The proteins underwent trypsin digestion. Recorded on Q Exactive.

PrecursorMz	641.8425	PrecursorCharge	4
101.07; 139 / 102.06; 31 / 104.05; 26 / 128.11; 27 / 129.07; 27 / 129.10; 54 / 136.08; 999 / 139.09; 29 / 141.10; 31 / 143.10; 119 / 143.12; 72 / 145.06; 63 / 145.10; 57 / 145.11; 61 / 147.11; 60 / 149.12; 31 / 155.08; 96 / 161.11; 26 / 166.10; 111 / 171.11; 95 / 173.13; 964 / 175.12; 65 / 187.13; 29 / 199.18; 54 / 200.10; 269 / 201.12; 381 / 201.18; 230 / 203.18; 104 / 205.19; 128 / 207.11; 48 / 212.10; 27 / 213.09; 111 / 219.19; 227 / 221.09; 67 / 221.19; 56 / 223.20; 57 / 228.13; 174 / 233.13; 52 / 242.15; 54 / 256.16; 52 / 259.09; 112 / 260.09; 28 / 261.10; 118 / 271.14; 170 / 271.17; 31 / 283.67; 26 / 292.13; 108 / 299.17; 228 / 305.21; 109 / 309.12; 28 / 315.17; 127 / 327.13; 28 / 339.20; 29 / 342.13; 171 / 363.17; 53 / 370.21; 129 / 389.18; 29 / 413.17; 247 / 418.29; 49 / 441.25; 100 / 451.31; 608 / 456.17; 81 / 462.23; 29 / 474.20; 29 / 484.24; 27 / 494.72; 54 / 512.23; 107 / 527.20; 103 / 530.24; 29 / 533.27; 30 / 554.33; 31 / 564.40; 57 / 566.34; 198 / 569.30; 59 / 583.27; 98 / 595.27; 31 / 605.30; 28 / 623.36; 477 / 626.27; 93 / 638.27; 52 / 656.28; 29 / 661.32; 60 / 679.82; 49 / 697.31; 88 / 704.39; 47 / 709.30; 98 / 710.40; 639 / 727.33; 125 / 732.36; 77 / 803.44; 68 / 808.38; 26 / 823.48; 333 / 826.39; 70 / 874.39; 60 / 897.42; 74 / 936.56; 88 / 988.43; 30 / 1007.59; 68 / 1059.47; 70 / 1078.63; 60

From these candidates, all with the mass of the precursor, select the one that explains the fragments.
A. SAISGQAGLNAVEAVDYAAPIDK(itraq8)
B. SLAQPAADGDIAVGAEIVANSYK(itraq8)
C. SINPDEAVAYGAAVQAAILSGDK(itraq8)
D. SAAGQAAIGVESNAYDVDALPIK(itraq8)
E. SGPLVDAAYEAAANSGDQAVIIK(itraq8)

The answer is C. Matched fragment ions of the b and y series: 3 for A, 2 for B, 15 for C, 2 for D and 5 for E.

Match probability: 99%
Assigned peaks:
136.08 → immonium Y
173.13 → a2+
710.40 → y4+
451.31 → y1+
623.36 → y3+
201.12 → b2+
823.48 → y5+
200.10 → internal QA
413.17 → internal PDEA
299.17 → internal AVQ
566.34 → y2+
228.13 → internal IN
342.13 → internal PDE
271.14 → internal QAA
101.07 → immonium Q
370.21 → internal AAVQ
315.17 → b3+
727.33 → b7+
213.09 → internal PD
305.21 → cleaved tag
292.13 → internal AYG
512.23 → internal PDEAV
709.30 → b7-H2O+
583.27 → internal PDEAVA
171.11 → internal AV
936.56 → y6+
897.42 → b9+
143.12 → internal AV-CO
826.39 → b8+
1007.59 → y7+
221.09 → internal YG
145.06 → internal SG
1078.63 → y8+
242.15 → internal AVA
363.17 → internal AYGA
256.16 → internal AAI
638.27 → b6-H2O+
102.06 → immonium E
656.28 → b6+
327.13 → internal NPD
260.09 → internal SGD
212.10 → internal NP
129.07 → internal GA
283.67 → y2++
808.38 → b8-H2O+